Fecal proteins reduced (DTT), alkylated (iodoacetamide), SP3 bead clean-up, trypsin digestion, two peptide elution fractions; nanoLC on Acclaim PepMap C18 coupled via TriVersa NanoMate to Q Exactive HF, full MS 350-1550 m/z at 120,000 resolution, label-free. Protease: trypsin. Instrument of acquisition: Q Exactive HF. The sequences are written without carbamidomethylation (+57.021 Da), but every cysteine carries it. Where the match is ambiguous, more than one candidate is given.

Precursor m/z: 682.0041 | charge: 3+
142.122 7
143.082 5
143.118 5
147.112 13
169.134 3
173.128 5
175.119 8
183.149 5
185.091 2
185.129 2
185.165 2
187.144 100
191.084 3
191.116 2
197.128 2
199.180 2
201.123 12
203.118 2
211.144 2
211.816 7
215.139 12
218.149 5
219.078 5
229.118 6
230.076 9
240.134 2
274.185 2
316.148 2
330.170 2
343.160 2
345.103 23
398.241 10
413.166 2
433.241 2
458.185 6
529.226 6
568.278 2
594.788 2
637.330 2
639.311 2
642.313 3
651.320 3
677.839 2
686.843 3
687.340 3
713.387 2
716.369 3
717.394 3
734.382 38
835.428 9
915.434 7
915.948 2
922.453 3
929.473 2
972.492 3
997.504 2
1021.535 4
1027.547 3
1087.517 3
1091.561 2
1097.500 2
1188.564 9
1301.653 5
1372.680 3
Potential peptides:
  TIDNDLALTDHTPGFGSAAK - confident, 99%
PTMs: none; Molecular formula: C88H138N24O32; Calculated monoisotopic mass: 2042.9909 Da; Mass error: -0.2 ppm; Explained intensity: 73%; Stretches of unproven order: T1-I2, N4-L6, G14-F15, G16-A18
Ions assigned:
y1: 147.11
y2: 218.15
y5: 433.24
y7: 637.33
y8: 734.38
y9: 835.43
y10: 972.49
y11: 1087.52
y12: 1188.56
y12²⁺: 594.79
y13: 1301.65
y13²⁺: 651.32
y14: 1372.68
y14²⁺: 686.84
y18²⁺: 915.43
b2: 215.14
b3: 330.17
y2-NH3: 201.12
y8-H2O: 716.37
y13-H2O²⁺: 642.31
y14-H2O²⁺: 677.84
b2-H2O: 197.13
a2: 187.14
int(AA): 143.08
int(LA): 185.13
int(ID): 229.12
int(DN): 230.08
int(IDN): 343.16
int(DND): 345.10
int(IDND): 458.19
y14²⁺ iso1: 687.34
y18²⁺ iso1: 915.95